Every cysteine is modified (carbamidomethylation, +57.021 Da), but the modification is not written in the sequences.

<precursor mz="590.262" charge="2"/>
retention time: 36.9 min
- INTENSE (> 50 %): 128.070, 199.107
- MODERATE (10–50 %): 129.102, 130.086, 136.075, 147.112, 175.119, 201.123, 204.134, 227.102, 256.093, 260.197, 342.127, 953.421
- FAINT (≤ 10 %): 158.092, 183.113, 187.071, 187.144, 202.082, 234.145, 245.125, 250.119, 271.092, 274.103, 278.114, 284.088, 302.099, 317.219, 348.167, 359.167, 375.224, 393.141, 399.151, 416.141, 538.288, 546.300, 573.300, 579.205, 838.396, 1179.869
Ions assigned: 147.112 is y1 +K, 260.197 is y2 +I, 375.224 is y3 +D, 538.288 is y4 +Y, 838.396 is y7 +GEN, 953.421 is y8 +D, 227.102 is b2 +[Delta:H(2)C(2)]-AE, 342.127 is b3 +D, 399.151 is b4 +G, 129.102 is y1-H2O, 130.086 is y1-NH3, 199.107 is a2, 187.071 is int. GE, 250.119 is int. NY-CO, 278.114 is int. NY, 284.088 is int. EDG-H2O, 302.099 is int. EDG, 393.141 is int. NYD, 416.141 is int. DGEN, 136.075 is imm(Y)
Match: [Delta:H(2)C(2)]-AEDGENYDIK (confidence 85%)
Modified residues: an acetaldehyde adduct on the N-terminus
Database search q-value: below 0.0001
Organism: Homo sapiens
Observed mass: 1178.509 Da
Order taken from the database: A1-E2, E5-N6

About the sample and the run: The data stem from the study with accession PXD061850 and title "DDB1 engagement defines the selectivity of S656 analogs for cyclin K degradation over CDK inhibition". The sample was sourced from Homo sapiens. Conditions of this sample: strain: OCI-AML5; material: cells. Proteolysis was carried out with trypsin. Acquisition details: instrument Q Exactive HF, fragmentation HCD.